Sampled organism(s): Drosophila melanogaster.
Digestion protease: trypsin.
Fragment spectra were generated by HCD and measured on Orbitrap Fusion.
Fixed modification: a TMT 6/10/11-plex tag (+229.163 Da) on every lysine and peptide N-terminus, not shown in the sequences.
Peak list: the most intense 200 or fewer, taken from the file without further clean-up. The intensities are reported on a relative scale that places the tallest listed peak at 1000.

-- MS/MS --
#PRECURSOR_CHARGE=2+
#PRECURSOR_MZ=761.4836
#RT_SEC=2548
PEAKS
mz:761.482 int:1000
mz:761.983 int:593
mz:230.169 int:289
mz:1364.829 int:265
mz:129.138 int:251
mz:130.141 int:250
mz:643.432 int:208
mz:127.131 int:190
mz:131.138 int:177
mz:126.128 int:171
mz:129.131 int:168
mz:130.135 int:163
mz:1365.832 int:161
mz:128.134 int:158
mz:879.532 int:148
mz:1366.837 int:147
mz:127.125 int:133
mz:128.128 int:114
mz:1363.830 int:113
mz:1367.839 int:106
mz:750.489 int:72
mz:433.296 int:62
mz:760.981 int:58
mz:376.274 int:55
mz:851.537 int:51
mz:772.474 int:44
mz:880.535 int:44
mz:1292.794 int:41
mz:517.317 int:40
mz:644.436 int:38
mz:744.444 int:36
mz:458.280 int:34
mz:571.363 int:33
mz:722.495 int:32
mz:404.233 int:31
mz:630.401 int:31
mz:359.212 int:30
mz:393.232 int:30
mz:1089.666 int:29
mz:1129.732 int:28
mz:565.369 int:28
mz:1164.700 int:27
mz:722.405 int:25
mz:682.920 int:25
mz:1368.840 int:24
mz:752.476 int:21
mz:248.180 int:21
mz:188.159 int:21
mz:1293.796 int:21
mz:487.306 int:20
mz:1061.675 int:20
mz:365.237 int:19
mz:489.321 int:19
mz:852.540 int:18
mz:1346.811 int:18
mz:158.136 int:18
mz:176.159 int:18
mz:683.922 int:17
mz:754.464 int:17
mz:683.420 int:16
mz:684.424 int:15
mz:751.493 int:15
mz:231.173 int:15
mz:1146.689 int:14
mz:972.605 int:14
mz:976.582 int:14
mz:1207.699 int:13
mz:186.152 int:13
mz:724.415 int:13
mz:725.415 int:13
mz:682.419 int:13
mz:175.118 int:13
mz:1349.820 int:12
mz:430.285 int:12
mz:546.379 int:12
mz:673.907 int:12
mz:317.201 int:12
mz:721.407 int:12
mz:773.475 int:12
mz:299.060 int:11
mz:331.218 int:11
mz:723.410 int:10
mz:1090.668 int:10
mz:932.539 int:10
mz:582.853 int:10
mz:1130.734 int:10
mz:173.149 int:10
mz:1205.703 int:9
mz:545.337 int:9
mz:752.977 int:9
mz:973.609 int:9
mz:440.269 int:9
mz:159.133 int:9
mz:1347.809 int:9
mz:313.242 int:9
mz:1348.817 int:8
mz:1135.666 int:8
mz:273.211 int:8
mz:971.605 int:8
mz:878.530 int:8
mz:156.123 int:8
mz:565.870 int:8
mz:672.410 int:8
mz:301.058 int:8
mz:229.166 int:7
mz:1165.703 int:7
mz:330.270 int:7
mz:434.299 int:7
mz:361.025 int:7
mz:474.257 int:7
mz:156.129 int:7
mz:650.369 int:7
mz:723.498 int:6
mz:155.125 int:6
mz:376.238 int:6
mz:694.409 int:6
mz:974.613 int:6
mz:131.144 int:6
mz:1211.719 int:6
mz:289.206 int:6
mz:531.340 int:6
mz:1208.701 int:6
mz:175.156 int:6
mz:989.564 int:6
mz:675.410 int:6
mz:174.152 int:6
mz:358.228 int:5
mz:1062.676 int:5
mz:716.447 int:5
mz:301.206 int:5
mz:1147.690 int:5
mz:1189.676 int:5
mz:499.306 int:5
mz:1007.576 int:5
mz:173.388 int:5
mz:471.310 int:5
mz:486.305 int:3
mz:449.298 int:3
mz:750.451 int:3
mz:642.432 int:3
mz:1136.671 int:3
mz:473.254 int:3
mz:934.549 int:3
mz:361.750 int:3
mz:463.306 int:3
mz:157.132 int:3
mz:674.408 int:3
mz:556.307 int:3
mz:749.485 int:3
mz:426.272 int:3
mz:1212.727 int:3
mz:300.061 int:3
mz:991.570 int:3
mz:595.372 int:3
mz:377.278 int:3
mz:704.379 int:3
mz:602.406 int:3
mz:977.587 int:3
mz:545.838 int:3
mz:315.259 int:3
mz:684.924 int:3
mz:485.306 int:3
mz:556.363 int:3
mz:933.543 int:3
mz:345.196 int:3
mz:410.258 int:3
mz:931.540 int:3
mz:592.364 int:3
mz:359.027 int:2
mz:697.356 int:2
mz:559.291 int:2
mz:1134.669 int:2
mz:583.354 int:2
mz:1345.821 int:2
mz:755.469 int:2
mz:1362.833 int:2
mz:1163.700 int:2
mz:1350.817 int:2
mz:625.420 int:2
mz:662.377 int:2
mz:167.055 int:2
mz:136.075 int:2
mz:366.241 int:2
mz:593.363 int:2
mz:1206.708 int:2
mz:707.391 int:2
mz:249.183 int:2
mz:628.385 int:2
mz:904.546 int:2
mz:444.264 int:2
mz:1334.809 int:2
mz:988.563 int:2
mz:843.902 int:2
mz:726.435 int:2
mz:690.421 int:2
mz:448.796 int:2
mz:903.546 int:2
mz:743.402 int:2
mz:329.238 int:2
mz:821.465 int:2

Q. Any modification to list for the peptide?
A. The answer is no.

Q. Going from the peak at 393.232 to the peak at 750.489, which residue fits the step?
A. Gap 357.257: lysine (K) with a TMT 6/10/11-plex tag, residue mass 357.258.

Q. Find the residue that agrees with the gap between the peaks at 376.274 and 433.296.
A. The gap equals 57.022 and corresponds to glycine (G), which has a residue mass of 57.021.

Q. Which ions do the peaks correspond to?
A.
ion	m/z
y1+ +K	376.27
y2+ +G	433.30
y3+ +L	546.38
y4+ +P	643.43
y5+ +E	772.47
y6+ +K	1129.73
y6++	565.37
b1+ +Y	393.23
b2+ +K	750.49
b3+ +E	879.53
b4+ +P	976.58
b5+ +L	1089.67
b5++	545.34
b6+ +G	1146.69
y4-H2O+	625.42
y5-H2O+	754.46
y6-H2O++	556.36
a1+	365.24
a2+	722.50
a3+	851.54
a5+	1061.68
p-H2O++	752.48
p++	761.48
Imm-Y	136.08
intact tag	230.17
reporter	126.13
reporter	127.13
reporter	127.13
reporter	128.13
reporter	128.13
reporter	129.13
reporter	129.14
reporter	130.14
reporter	130.14
reporter	131.14
reporter	131.14
intact tag isotope	231.17
a1+ isotope	366.24
y1+ isotope	377.28
y2+ isotope	434.30
b5++ isotope	545.84
y6++ isotope	565.87
y4+ isotope	644.44
a2+ isotope	723.50
b2+ isotope	751.49
p-H2O++ isotope	752.98
y5-H2O+ isotope	755.47
p++ isotope	761.98
y5+ isotope	773.48
a3+ isotope	852.54
b3+ isotope	880.54
b4+ isotope	977.59
a5+ isotope	1062.68
b5+ isotope	1090.67
y6+ isotope	1130.73
b6+ isotope	1147.69

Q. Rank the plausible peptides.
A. YKEPLGK
Certainty: near certain